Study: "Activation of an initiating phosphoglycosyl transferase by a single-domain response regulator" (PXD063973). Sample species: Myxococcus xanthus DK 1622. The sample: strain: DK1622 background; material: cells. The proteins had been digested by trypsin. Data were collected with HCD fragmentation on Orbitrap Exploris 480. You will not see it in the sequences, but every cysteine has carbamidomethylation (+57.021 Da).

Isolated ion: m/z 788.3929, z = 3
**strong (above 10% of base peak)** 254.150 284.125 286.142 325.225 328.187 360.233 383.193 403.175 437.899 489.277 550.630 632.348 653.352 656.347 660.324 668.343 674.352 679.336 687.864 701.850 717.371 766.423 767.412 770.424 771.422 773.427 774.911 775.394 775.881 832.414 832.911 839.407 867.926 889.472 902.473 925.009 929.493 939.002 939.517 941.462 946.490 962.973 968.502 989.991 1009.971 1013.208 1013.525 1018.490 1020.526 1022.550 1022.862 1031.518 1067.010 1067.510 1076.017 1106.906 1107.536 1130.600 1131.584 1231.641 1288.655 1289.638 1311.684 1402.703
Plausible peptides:
1) VIDGPFANFNGTVEEVNAEKGR | 99%
PTMs: none
Molecular formula: C103H159N29O35
Precursor mass error: +0.6 ppm
Matched intensity: 49%
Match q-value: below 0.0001
Protein: Transcription termination/antitermination protein NusG (nusG, Q1D7U8)
Residues: 133-154
Neutral mass: 2362.157 Da
Peak annotations:
mz,ion
286.142,internal IDG
328.187,b3+
360.233,y3+
383.193,internal IDGP
489.277,y4+
656.347,y6-H2O+
674.352,y6+
679.336,y19+++
701.850,y13++
773.427,y7+
775.394,y14++
832.414,y15++
832.911,y15++ isotope
867.926,y16++
902.473,y8+
941.462,y17++
989.991,y18++
1009.971,y19-NH3++
1018.490,y19++
1031.518,y9+
1067.010,y20-H2O++
1067.510,y20-NH3++
1076.017,y20++
1130.600,y10+
1231.641,y11+
1288.655,y12+
1402.703,y13+